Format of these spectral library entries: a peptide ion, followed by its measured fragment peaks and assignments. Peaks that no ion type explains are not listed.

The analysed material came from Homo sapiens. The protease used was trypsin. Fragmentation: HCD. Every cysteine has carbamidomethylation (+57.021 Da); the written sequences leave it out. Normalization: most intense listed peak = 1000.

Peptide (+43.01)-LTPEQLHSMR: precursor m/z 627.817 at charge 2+
```
102.055,39 [Imm-E]
112.087,37 [Imm-R-NH3]
129.102,904 [a1]
157.097,1000 [b1]
157.108,55 [y1-H2O]
171.112,38 [int. TP-CO]
175.119,303 [y1]
181.097,58 [int. TP-H2O]
199.108,186 [int. TP]
227.102,281 [int. PE]
230.149,38 [a2]
240.098,41 [int. EQ-H2O]
240.135,71 [b2-H2O]
258.110,35 [int. EQ]
258.144,213 [b2]
355.162,316 [int. PEQ]
377.199,47 [y6-H2O++]
377.687,42 [y6-NH3++]
393.192,330 [y3]
468.243,68 [int. PEQL]
490.733,54 [y8-NH3++]
499.248,860 [y8++]
530.252,395 [y4]
549.770,198 [y9++]
605.304,44 [int. PEQLH]
643.335,256 [y5]
771.391,304 [y6]
882.423,62 [y7-H2O]
900.427,216 [y7]
997.484,806 [y8]
```
ID confidence: 0.99

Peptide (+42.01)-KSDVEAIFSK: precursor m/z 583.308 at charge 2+
```
120.080,798 [Imm-F]
129.102,791 [y1-H2O]
130.086,452 [y1-NH3]
143.118,127 [a1]
147.112,678 [y1]
157.133,83 [int. AI-CO]
171.112,500 [b1]
185.128,56 [int. AI]
201.123,78 [int. VE-CO]
207.113,63 [int. FS-CO]
216.134,272 [y2-H2O]
229.118,89 [int. VE]
234.144,1000 [y2]
235.107,85 [int. FS]
240.134,98 [b2-H2O]
241.118,64 [b2-NH3]
258.144,102 [b2]
300.155,110 [int. VEA]
302.134,61 [int. SDV]
314.171,74 [int. EAI]
344.145,63 [int. DVE]
355.159,92 [b3-H2O]
356.145,73 [b3-NH3]
363.203,81 [y3-H2O]
373.171,231 [b3]
381.212,927 [y3]
415.180,224 [int. DVEA]
431.177,89 [int. SDVE]
444.245,103 [a4]
455.212,95 [b4-NH3]
472.239,154 [b4]
494.296,231 [y4]
565.334,273 [y5]
574.304,175 [precursor-H2O++]
574.793,717 [precursor-NH3++]
601.281,174 [b5]
644.328,82 [a6]
654.305,91 [b6-H2O]
655.291,771 [b6-NH3]
672.318,505 [b6]
694.376,297 [y6]
757.409,180 [a7]
767.391,73 [b7-H2O]
768.375,327 [b7-NH3]
785.402,387 [b7]
793.444,232 [y7]
908.471,453 [y8]
977.490,90 [y9-H2O]
995.502,779 [y9]
```
ID confidence: 0.99